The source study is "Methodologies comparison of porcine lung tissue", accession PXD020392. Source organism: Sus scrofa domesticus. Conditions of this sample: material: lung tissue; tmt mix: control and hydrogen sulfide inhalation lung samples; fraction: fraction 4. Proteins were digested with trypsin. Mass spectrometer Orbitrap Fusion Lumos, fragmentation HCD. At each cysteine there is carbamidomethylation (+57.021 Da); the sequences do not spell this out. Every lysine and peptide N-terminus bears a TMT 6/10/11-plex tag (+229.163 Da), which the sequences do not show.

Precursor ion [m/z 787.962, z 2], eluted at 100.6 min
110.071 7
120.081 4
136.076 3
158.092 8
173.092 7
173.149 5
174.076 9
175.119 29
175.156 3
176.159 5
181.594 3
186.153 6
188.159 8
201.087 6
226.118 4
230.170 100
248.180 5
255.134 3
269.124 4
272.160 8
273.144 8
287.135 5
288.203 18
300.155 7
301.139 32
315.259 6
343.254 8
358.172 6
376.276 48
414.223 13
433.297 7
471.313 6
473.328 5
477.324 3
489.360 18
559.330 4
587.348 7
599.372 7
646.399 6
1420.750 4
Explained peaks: 230.170: whole tag | 315.259: a(1) | 343.254: b(1) | 376.276: y(1) | 471.313: b(2) | 477.324: y(2) | 599.372: b(3)
Assignment: LQQLEEQTK (very strong, 98%)
PTMs: only the fixed ones; Elemental formula: C63[13C]8H121N15[15N]2O22; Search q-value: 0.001; Precursor neutral mass: 1573.909 Da; Order taken from the database: L4-Q7